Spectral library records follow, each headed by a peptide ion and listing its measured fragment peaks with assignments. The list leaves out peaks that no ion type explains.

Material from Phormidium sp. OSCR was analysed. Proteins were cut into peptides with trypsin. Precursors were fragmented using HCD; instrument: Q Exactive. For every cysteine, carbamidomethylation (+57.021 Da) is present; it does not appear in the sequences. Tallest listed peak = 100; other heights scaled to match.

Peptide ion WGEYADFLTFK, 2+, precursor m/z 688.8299
102.055(25%) E immonium
120.081(82%) F immonium
129.102(47%) y1-H2O
130.086(22%) y1-NH3
136.076(69%) Y immonium
147.113(28%) y1
159.092(100%) W immonium
244.108(15%) b2
294.181(24%) y2
373.150(15%) b3
395.228(21%) y3
655.379(15%) y5
770.402(18%) y6
841.445(20%) y7
1004.501(16%) y8
Chance of being right: 0.99

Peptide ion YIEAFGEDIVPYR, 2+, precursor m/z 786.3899
120.081(13%) F immonium
136.076(54%) Y immonium
173.092(2%) internal-EA-CO
175.119(9%) y1
183.076(2%) internal-EA-H2O
187.071(1%) internal-GE
201.087(6%) internal-EA
219.113(2%) internal-AF
243.134(5%) internal-IE
249.160(100%) a2
277.154(37%) b2
314.171(8%) internal-IEA
330.144(2%) internal-EAF-H2O
334.140(1%) internal-FGE
348.155(6%) internal-EAF
406.197(19%) b3
418.208(7%) y3-NH3
435.235(61%) y3
449.167(3%) internal-FGED
477.234(11%) b4
534.305(15%) y4
647.386(17%) y5
762.419(15%) y6
891.458(10%) y7
925.398(1%) b8
948.477(53%) y8
1038.474(1%) b9
1095.546(37%) y9
1166.581(25%) y10
1277.613(7%) y11-H2O
1295.625(37%) y11
Chance of being right: 0.99

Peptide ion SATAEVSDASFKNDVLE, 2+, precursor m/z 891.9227
131.081(17%) a2
148.060(35%) y1
159.076(28%) b2
242.113(41%) b3-H2O
260.123(39%) b3
261.145(100%) y2
302.133(27%) internal-TAE
313.150(52%) b4-H2O
329.145(19%) internal-NDV
373.170(32%) internal-ATAE
401.203(24%) internal-TAEV
442.190(51%) b5-H2O
460.203(44%) b5
541.258(30%) b6-H2O
559.272(19%) b6
646.313(14%) b7
703.315(19%) b14-H2O^2
717.382(32%) y6
951.469(23%) y8
1022.507(14%) y9
1224.566(58%) y11
1323.655(25%) y12
1423.632(39%) b14
1522.690(33%) b15
Chance of being right: 0.99